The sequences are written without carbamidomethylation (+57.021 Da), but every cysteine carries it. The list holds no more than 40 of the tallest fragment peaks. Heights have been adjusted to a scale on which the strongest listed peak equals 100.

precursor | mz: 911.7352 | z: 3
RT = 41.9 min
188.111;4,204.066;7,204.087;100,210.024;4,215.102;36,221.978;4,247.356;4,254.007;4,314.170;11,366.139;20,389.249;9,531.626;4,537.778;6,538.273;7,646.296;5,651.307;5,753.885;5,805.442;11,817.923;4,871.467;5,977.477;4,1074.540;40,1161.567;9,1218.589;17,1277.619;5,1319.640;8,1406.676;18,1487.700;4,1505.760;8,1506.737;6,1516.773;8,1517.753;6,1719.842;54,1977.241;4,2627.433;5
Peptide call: DVVSTGSPGDN(+1216.42)VTIR
Probability: 0.90
Elemental formula: C108H181N21O60 | Calculated mass: 2732.1758 Da | Source protein: laccase (lac1, Q1W6B1) | Order taken from the database: D1-V2, S4-S7, P8-V12, T13-R15
Explained peaks:
y3: 389.249
y8: 871.467
b2: 215.102
b3: 314.170
b7: 646.296
oxonium HexNAc: 204.087
oxonium HexHexNAc: 366.139
Y0: 1516.773
Y1: 1719.842
Y0 isotope: 1517.753

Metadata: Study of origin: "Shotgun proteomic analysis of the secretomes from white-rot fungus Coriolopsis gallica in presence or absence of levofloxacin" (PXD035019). In terms of species, the sample is from Coriolopsis gallica. Recorded for this sample: strain: CLBE55 (BRFM 3473); material: culture supernatant (secretome); medium: M7 medium with 300 µM CuSO4. Enzyme: trypsin. Mass spectrometer: Q Exactive HF.